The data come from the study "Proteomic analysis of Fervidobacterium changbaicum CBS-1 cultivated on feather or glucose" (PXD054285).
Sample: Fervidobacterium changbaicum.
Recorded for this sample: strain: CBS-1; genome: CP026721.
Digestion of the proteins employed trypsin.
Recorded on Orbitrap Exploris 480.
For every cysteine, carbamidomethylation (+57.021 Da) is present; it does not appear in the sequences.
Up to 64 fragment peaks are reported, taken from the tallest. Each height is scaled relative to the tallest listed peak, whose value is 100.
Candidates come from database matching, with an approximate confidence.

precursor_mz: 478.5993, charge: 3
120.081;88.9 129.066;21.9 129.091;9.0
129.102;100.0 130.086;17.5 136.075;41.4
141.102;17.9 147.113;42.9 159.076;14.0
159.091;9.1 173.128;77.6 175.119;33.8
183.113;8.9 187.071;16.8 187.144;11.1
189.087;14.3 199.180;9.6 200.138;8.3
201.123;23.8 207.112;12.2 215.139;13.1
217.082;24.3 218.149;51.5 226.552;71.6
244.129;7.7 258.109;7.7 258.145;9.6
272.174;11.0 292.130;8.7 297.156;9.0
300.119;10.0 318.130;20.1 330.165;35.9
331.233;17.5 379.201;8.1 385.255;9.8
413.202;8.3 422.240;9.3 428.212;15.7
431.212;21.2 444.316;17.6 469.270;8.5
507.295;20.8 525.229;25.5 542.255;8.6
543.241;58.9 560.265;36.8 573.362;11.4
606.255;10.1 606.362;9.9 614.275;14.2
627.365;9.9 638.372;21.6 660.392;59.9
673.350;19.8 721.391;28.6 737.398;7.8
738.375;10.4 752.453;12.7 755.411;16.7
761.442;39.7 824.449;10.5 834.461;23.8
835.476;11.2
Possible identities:
* KSETNITSELIAK: near certain, 99%
PTMs: none
Formula: C61H108N16O23
Precursor mass error: -0.9 ppm
Bond coverage: 8 of 12
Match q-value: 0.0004
From protein: RND transporter (CBS1_07255, A0ABX5QSV2)
Taxon: Fervidobacterium changbaicum
Order not fixed by the main ion series: K1-N5
Assigned peaks:
120.081;88.9(none) 129.066;21.9(none) 129.091;9.0(none)
129.102;100.0(y1-H2O) 130.086;17.5(y1-NH3) 136.075;41.4(none)
141.102;17.9(none) 147.113;42.9(y1) 159.076;14.0(none)
159.091;9.1(none) 173.128;77.6(none) 175.119;33.8(none)
183.113;8.9(none) 187.071;16.8(none) 187.144;11.1(none)
189.087;14.3(none) 199.180;9.6(none) 200.138;8.3(y2-H2O)
201.123;23.8(y2-NH3) 207.112;12.2(none) 215.139;13.1(none)
217.082;24.3(none) 218.149;51.5(y2) 226.552;71.6(none)
244.129;7.7(none) 258.109;7.7(none) 258.145;9.6(none)
272.174;11.0(none) 292.130;8.7(none) 297.156;9.0(none)
300.119;10.0(int SET-H2O) 318.130;20.1(int SET) 330.165;35.9(int SEL)
331.233;17.5(y3) 379.201;8.1(none) 385.255;9.8(none)
413.202;8.3(none) 422.240;9.3(none) 428.212;15.7(b4-H2O)
431.212;21.2(int ITSE) 444.316;17.6(y4) 469.270;8.5(none)
507.295;20.8(none) 525.229;25.5(none) 542.255;8.6(b5-H2O)
543.241;58.9(b5-NH3) 560.265;36.8(b5) 573.362;11.4(y5)
606.255;10.1(none) 606.362;9.9(none) 614.275;14.2(none)
627.365;9.9(none) 638.372;21.6(none) 660.392;59.9(y6)
673.350;19.8(b6) 721.391;28.6(none) 737.398;7.8(none)
738.375;10.4(none) 752.453;12.7(none) 755.411;16.7(none)
761.442;39.7(y7) 824.449;10.5(none) 834.461;23.8(none)
835.476;11.2(none)
Further peaks fit a co-eluting peptide: AGEEGGVLDVTMKK/3 at m/z 478.58, with b2 129.066, b3 258.109, y4 507.295, y5 606.362, y6 721.391